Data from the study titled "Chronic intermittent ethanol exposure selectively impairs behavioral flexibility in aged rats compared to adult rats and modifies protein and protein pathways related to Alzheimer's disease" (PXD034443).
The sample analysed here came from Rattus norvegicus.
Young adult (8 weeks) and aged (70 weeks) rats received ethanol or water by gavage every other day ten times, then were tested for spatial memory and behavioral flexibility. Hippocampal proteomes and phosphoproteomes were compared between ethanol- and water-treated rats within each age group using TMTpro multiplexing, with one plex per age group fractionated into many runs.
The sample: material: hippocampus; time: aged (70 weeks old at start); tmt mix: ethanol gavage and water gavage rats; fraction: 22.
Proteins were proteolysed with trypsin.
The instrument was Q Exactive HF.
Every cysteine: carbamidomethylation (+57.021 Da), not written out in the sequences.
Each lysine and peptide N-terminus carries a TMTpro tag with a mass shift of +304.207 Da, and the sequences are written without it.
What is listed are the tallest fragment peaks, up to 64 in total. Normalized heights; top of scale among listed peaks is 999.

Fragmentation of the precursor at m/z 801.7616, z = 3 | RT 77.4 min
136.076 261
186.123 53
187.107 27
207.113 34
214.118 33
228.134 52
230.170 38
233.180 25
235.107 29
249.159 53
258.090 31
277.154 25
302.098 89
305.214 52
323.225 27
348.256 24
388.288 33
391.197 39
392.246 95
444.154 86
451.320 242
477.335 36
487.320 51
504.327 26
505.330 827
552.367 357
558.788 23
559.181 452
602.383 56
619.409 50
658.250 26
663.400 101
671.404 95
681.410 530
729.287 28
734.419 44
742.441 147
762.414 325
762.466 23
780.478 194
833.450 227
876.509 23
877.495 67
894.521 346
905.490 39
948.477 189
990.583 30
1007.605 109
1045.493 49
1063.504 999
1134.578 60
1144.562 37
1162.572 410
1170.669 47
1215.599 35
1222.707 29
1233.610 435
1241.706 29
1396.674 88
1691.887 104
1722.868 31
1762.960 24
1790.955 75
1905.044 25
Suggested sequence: SLPCADDVAYINVETK
Confidence in the match: near certain
Alternative assignments: n/a
Modified residues: only the fixed ones; Molecular formula: C93[13C]14H173N21[15N]4O34S; Intensity explained: 90%; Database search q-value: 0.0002; Protein's organism: Rattus norvegicus; Observed mass: 2402.263 Da; Stretches of unproven order: none
Annotated peaks: 1063.50 b7, 505.33 b2, 681.41 y3, 559.18 internal PCADD, 1233.61 b9, 1162.57 b8, 552.37 y2, 894.52 y5, 762.41 b4, 136.08 imm Y, 451.32 y1, 833.45 b5, 780.48 y4, 948.48 b6, 1007.61 y6, 663.40 y3-H2O, 392.25 b1, 302.10 internal ADD, 1396.67 b10, 444.15 internal PCAD, 877.50 y5-NH3, 1134.58 a8, 602.38 b3, 186.12 internal NV-CO, 249.16 internal YI-CO, 228.13 internal IN, 305.21 tag ion, 487.32 b2-H2O, 1045.49 b7-H2O, 1170.67 y7, 734.42 a4, 391.20 internal YIN, 1144.56 b8-H2O, 477.34 a2, 1215.60 b9-H2O, 207.11 internal AY-CO, 214.12 internal NV, 1722.87 b13, 258.09 internal PC, 990.58 y6-NH3, 235.11 internal AY, 1241.71 y8, 658.25 internal PCADDV, 277.15 internal YI, 762.47 y4-H2O, 876.51 y5-H2O